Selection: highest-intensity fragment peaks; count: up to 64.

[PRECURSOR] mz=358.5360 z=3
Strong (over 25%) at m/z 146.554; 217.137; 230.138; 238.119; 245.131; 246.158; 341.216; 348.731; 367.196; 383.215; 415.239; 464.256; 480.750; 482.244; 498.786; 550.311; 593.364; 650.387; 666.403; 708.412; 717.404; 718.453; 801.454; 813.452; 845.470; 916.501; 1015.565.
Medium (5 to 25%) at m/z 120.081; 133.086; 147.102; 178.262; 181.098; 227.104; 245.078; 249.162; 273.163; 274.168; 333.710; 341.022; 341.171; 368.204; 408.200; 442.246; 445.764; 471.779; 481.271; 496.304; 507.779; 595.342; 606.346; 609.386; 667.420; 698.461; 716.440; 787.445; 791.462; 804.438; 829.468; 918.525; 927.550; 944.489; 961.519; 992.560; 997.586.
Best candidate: MLYGLIHAR [near certain]
Chemical formula: C49H80N14O11S
Error: +0.9 ppm
Bond coverage: 8 of 8
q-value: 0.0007
Source protein: Casein kinase II subunit beta (CSNK2B, P67870)
Taxon: Homo sapiens
Measured neutral mass: 1072.586 Da
Fragment matches: 845.470 [c_7]; 708.412 [c_6]; 916.501 [c_8]; 217.137 [a_2]; 482.244 [c_4]; 650.387 [z_6]; 666.403 [y_6]; 593.364 [z_5]; 813.452 [z_7]; 367.196 [z_3]; 415.239 [y_7²⁺]; 245.131 [b_2]; 246.158 [y_2]; 383.215 [y_3]; 230.138 [z_2]; 408.200 [b_3]; 496.304 [y_4]; 333.710 [y_6²⁺]; 829.468 [y_7]; 609.386 [y_5]; 471.779 [y_8²⁺]; 368.204 [z_3+H]

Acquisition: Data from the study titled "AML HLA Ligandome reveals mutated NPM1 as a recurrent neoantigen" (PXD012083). Sample source (organism): Homo sapiens. Sample conditions: clinical group: acute myeloid leukemia; extract: HLA-bound peptides (immunoprecipitation). Keep in mind that nobody digested this sample with a protease before measuring it. MS/MS fragmentation: EThcD.